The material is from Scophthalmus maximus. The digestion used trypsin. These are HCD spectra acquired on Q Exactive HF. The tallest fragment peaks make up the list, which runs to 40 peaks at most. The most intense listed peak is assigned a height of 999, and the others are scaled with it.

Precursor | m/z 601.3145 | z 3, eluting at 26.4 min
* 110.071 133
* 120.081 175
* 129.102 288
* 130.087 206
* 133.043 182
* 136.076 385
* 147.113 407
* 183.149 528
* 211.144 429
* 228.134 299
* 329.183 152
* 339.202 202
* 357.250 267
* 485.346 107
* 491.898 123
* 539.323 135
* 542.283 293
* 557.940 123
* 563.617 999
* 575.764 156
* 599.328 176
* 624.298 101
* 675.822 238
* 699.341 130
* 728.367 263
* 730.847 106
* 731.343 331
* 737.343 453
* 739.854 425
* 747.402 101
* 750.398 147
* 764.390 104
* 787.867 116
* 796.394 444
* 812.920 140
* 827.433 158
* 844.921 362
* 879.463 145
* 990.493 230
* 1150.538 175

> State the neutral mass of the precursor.
The neutral mass is 1800.922 Da, from (m/z − 1.00728) × 3.

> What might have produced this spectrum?
IPLQSLC(+57.02)GGEM(+15.99)DKPIK
Match confidence: 99%

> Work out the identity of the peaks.
y(15)^3 at 563.617, a(2) at 183.149, y(14)^2 at 796.394, b(2) at 211.144, y(13)^2 at 739.854, y(1) at 147.113, y(15)^2 at 844.921, y(13)-17^2 at 731.343, y(1)-18 at 129.102, y(3) at 357.250, y(12)^2 at 675.822, y(9) at 990.493, y(1)-17 at 130.087, internal-PLQ at 339.202, immonium C(cam) at 133.043, y(10)^2 at 575.764, internal-LQS at 329.183, y(15)-64^2 at 812.920, b(5) at 539.323, y(4) at 485.346, y(13)-18^2 at 730.847, y(6) at 747.402